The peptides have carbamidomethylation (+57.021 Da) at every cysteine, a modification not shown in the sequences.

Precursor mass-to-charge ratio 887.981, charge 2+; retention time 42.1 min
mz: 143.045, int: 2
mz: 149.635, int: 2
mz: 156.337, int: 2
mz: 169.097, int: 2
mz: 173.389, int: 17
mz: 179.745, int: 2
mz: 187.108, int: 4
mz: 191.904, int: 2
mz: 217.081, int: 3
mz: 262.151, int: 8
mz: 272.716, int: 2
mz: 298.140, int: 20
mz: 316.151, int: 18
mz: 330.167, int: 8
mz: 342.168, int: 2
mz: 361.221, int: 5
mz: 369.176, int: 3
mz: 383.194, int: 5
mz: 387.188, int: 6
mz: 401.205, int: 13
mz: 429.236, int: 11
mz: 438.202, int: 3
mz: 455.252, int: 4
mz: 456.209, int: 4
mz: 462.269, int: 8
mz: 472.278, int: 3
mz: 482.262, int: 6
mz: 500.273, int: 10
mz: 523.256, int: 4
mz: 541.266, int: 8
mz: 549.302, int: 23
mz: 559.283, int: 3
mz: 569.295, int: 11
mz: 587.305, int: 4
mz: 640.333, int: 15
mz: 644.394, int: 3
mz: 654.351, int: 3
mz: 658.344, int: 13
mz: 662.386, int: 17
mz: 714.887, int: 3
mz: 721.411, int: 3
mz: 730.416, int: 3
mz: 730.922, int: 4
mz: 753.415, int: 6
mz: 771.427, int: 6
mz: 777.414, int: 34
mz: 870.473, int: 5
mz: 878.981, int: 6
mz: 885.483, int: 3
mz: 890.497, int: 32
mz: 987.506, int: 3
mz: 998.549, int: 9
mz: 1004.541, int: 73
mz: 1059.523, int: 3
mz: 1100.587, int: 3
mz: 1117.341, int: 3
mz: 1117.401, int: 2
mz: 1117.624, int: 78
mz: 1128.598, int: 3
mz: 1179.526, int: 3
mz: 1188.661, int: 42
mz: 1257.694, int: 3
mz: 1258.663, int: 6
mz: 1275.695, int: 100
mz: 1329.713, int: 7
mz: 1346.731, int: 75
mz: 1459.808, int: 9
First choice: VSEIASALNLDISTVSR
Confidence in the match: high
Modified residues: none | Formula: C75H131N21O28 | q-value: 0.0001 | Source protein: MarR family protein (FEAC_28320, A0A0D8FT45) | Residues: 58-74 | Precursor neutral mass: 1773.947 Da | Order not fixed by the main ion series: V1-S2, S16-R17
Peak assignments:
y2 262.151
y3 361.221
y4 462.269
y5 549.302
y6 662.386
y7 777.414
y8 890.497
y9 1004.541
y10 1117.624
y11 1188.661
y12 1275.695
y13 1346.731
y14 1459.808
y14^2 730.416
b2 187.108
b3 316.151
b4 429.236
b5 500.273
b6 587.305
b7 658.344
b8 771.427
b10 998.549
y9-NH3 987.506
y12-H2O 1257.694
y12-NH3 1258.663
y13-NH3 1329.713
y14-H2O^2 721.411
b2-H2O 169.097
b3-H2O 298.140
b5-H2O 482.262
b6-H2O 569.295
b7-H2O 640.333
b8-H2O 753.415
a5 472.278
prec-H2O^2 878.981
int SE 217.081
int SEI 330.167
int SEIA 401.205
y14^2+i 730.922

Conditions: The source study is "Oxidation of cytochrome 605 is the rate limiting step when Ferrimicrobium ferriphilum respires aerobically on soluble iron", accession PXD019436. This sample is of Ferrimicrobium acidiphilum DSM 19497 origin. Sample details: run type: fraction series; strain: DSM 19497; material: cells; fraction: basic reverse phase fraction 02. Enzymatic digestion was performed using trypsin. Recorded with HCD fragmentation (instrument: Orbitrap Fusion).